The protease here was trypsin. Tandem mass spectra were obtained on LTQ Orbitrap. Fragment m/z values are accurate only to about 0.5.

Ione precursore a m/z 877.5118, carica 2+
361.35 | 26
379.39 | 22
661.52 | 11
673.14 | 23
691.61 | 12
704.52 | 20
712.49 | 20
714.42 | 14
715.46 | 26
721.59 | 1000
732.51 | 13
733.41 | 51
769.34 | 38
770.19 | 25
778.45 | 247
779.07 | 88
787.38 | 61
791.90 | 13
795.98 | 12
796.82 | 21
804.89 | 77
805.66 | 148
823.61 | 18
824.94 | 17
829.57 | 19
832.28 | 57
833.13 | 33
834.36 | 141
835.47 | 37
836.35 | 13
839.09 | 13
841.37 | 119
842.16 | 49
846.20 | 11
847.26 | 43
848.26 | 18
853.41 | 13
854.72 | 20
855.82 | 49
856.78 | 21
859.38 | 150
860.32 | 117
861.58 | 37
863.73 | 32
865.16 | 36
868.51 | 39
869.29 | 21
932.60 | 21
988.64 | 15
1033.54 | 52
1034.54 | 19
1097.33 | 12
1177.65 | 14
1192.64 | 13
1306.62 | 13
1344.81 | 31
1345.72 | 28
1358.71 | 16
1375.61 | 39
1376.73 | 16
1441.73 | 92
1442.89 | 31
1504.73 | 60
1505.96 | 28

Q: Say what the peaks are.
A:
y3 +EPK[Label:13C(6)] 379.39
y9 1033.54
y12 +PTL 1344.81
y13 +P 1441.73
y14^2 +N 778.45
b13 1375.61
b14 +E 1504.73
y7-NH3 787.38
y13^2 or b7 721.59
precursor-H2O^2 868.51
y9 isotope 1034.54
y12 isotope 1345.72
b13 isotope 1376.73
y13 isotope 1442.89

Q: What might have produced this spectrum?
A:
  VVNPPTLTQLQALEPK[Label:13C(6)]	0.99

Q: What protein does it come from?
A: Acyl-coenzyme A thioesterase 8 (Acot8, P58137), residues 190 to 205.